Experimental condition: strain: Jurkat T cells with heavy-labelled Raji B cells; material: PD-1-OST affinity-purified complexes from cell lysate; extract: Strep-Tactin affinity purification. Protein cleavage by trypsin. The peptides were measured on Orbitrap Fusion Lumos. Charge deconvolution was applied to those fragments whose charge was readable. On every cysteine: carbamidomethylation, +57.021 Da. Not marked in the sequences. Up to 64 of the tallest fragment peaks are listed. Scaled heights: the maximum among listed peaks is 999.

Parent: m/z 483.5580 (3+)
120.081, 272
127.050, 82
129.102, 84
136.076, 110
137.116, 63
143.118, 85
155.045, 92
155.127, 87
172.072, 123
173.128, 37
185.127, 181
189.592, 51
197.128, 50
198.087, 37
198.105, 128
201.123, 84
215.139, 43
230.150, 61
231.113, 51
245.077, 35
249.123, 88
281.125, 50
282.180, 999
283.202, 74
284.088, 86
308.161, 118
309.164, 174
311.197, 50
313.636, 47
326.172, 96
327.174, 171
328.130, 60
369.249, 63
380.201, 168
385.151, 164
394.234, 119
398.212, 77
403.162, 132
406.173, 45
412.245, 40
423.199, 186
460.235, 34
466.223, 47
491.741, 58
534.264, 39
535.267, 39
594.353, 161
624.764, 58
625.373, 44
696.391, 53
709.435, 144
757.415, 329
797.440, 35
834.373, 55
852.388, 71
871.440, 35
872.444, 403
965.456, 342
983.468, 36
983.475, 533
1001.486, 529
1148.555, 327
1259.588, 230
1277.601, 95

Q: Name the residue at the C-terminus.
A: Arginine, R.

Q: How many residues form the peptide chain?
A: 11 residues long.

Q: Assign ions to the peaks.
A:
- y1 +R(+10), 185.127
- y4 +CLK(+8), 594.353
- y5 +Y, 757.415
- y6 +D, 872.444
- y7 +E, 1001.486
- y8 +F, 1148.555
- y9 +E, 1277.601
- b2 +GN, 172.072
- y7-H2O, 983.475
- y9-H2O, 1259.588
- b2-NH3, 155.045
- b3-NH3, 284.088
- internal ED, 245.077
- Imm-F, 120.081
- Imm-Y, 136.076

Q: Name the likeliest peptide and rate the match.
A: GNEFEDYCLK(+8)R(+10) [confident]